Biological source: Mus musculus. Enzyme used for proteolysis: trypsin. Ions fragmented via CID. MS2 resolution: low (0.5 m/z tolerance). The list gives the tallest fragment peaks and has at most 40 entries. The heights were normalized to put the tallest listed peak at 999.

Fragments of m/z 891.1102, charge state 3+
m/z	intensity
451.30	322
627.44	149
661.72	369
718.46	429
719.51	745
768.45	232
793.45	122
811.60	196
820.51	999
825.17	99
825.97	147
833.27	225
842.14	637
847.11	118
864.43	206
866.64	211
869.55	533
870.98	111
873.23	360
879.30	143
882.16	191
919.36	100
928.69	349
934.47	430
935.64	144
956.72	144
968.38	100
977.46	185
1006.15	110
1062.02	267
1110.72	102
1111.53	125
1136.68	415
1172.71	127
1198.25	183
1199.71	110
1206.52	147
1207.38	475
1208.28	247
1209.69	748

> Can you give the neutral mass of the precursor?
2670.309 Da, from (m/z − 1.00728) × 3.

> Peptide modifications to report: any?
Yes, the peptide is modified: a TMTpro tag on the N-terminus, a TMTpro tag on K4, phosphorylation on S6 and a TMTpro tag on K15.

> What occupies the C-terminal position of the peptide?
It is lysine (K).

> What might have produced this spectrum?
(tmtpro)-EEEK(tmtpro)ES(ph)DSDSEGPIK(tmtpro)
Match probability: 90%
Other contenders: (tmtpro)-EEEK(tmtpro)ESDS(ph)DSEGPIK(tmtpro) (10%)
These differ only in where the modification sits.

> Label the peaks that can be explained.
451.30 y1+
627.44 b5++
661.72 y3+ or b6-H3PO4++
718.46 y4+
719.51 b7-H3PO4++
768.45 b7++
820.51 b9-H3PO4++
869.55 b9++
928.69 b11-H3PO4++
934.47 y6+
935.64 y6+ 13C
968.38 b11-H2O++
977.46 b11++
1006.15 b12++ or y13-H3PO4++
1062.02 b14-H3PO4++
1110.72 y14-H2O++ or b14++
1136.68 y8+

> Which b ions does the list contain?
b5, b7, b9 and b11.